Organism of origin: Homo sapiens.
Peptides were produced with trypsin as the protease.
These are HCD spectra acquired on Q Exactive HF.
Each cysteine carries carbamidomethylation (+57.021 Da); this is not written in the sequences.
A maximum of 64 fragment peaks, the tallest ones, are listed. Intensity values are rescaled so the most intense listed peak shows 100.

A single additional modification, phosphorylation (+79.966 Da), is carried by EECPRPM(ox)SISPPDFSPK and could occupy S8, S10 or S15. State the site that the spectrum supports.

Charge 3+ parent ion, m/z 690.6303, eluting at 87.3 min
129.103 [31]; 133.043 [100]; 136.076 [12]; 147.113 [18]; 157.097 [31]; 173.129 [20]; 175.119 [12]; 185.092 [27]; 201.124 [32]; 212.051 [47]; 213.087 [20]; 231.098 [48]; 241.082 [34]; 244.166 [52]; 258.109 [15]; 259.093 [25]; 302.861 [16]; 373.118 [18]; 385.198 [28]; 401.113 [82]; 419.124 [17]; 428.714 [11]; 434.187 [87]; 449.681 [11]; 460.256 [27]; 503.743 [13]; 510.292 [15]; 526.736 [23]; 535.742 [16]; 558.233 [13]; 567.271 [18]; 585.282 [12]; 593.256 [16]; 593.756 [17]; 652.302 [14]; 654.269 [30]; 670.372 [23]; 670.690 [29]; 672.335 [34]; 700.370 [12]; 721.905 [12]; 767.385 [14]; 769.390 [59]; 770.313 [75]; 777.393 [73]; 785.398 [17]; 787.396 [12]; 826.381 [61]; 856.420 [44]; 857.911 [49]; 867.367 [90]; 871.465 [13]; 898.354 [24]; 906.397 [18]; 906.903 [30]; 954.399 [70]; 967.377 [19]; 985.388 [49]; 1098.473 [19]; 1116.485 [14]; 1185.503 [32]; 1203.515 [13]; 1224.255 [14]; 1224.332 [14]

The site is S15, that is, EECPRPM(ox)SISPPDFS(ph)PK. The fragment evidence, y7++ at 434.187, y6+ at 770.313 and y7+ at 867.367, agrees with S15 but not with S10. Evidence: y7++ at 434.187, y6+ at 770.313 and y7+ at 867.367. Fits S15. Does not fit S8.

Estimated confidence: 99%
Ion assignments:
- 147.113: y1+
- 244.166: y2+
- 558.233: y4+
- 770.313: y6+
- 867.367: y7+
- 434.187: y7++
- 954.399: y8+
- 826.381: y14++
- 906.397: y15++
- 259.093: b2+
- 419.124: b3+
- 1116.485: b9+
- 1203.515: b10+
- 129.103: y1-H2O+
- 157.097: y3-H3PO4++
- 460.256: y4-H3PO4+
- 672.335: y6-H3PO4+
- 769.390: y7-H3PO4+
- 385.198: y7-H3PO4++
- 856.420: y8-H3PO4+
- 428.714: y8-H3PO4++
- 777.393: y14-H3PO4++
- 241.082: b2-H2O+
- 401.113: b3-H2O+
- 654.269: b5-H2O+
- 898.354: b7-H2O+
- 449.681: b7-H2O++
- 985.388: b8-H2O+
- 1098.473: b9-H2O+
- 1185.503: b10-H2O+
- 593.256: b10-H2O++
- 231.098: a2+
- 173.129: internal SI-CO
- 185.092: internal SP
- 201.124: internal SI
- 213.087: internal PD
- 585.282: internal PRPM(ox)S
- 133.043: imm. C(cam)
- 593.756: b10-H2O++ isotope
- 906.903: y15++ isotope